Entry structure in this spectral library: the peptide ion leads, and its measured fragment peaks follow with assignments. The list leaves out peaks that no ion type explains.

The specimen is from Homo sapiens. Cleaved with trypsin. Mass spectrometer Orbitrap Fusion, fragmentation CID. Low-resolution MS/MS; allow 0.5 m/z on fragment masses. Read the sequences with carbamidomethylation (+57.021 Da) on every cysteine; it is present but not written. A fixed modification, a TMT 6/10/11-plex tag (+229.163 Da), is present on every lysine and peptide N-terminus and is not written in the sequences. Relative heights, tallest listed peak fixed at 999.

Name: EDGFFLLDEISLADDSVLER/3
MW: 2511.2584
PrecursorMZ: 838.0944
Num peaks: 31
417.22 545 y3
469.92 96 b6^2
516.25 151 y4
603.37 643 y5
604.38 160 y5 isotope
648.40 328 b9^2
678.27 103 b4
705.07 825 b10^2
718.34 261 y6
722.45 105 y13-18^2
739.38 444 b11-18^2
748.37 267 b11^2
796.01 999 b12-18^2
825.50 212 b5
826.41 139 b5 isotope
833.34 86 y7
904.47 955 y8
905.49 161 y8 isotope
920.53 88 b6-18
938.55 86 b6
991.51 182 y17^2
999.11 293 b16^2
1017.49 126 y9
1039.69 861 b17-18^2
1048.47 156 b17^2
1051.57 235 b7
1104.78 587 b18^2 or y10
1169.61 122 b19^2
1295.70 125 b9
1408.70 89 b10
1608.89 109 b12
Conf.: 99%

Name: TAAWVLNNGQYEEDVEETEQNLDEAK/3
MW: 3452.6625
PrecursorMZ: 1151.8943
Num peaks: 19
376.26 999 y1
576.29 271 y3
659.46 411 b4
691.36 437 y4
758.56 486 b5
871.57 244 b6
918.62 712 y6
951.48 251 b15-18^2
1046.64 424 y7
1080.64 268 b17-18^2
1089.64 250 b17^2
1099.80 465 b8
1175.49 588 y8
1276.46 463 y9
1284.69 408 b10
1382.36 793 b22^2
1447.81 621 b11
1504.25 245 b24^2
1534.76 326 y11
Conf.: 99%

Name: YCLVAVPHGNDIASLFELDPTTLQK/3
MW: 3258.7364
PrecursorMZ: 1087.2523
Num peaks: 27
376.26 70 y1
504.26 93 y2
728.56 148 b11^2
784.91 73 b12^2
820.62 225 b13^2
836.48 137 b5
837.44 83 b5 isotope
864.19 81 b14^2
916.62 796 y6
917.62 454 y6 isotope
920.72 154 b15^2
935.53 406 b6
994.31 215 b16^2
1031.58 412 y7
1032.70 197 y7 isotope
1058.80 435 b17^2
1114.77 116 y18^2
1115.51 186 b18^2
1144.68 88 y8
1169.52 81 b8
1172.94 999 b19^2
1273.76 132 y9
1274.81 131 y9 isotope
1420.81 162 y10
1421.84 141 y10 isotope
1621.94 80 b13-18
1691.99 56 y13
Conf.: 99%

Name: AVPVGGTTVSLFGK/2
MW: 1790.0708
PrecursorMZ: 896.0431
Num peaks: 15
301.13 191 b1
372.34 142 a2
376.32 66 y1
400.33 330 b2
433.38 67 y2
580.46 154 y3
693.57 60 y4
762.53 89 y5-18
780.56 188 y5
887.28 122 prec-18^2
1080.71 98 b10-18
1195.70 85 y10
1373.80 62 y12-18
1391.91 999 y12
1392.85 139 y12 isotope
Conf.: 99%

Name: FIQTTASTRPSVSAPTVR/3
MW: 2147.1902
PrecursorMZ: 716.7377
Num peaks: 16
377.22 326 b1
543.27 137 y5
618.56 604 b9^2 or b3
630.29 212 y6
803.54 240 b13^2 or b5-17
820.67 125 b5
830.05 281 y16^2 or b14-18^2
839.15 856 b14^2
886.70 600 y17^2
891.65 191 b6
913.52 999 y9
914.50 359 y9 isotope
929.24 220 b16-18^2
938.24 565 b16^2
978.78 320 b7 or b17-18^2
987.64 692 b17^2
Conf.: 99%

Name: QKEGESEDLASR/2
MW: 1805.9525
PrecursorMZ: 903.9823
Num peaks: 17
446.23 953 y4
447.41 99 y4 isotope
561.32 89 y5
681.62 305 b8^2
725.57 214 y11^2
738.15 182 b9^2
777.40 181 y7
844.54 342 b3
845.44 93 b3 isotope
895.20 624 prec-18^2
963.35 157 y9
1030.67 353 b5
1246.71 118 b7
1361.74 999 b8
1362.84 465 b8 isotope
1614.86 119 b11-18
1632.83 122 b11
Conf.: 99%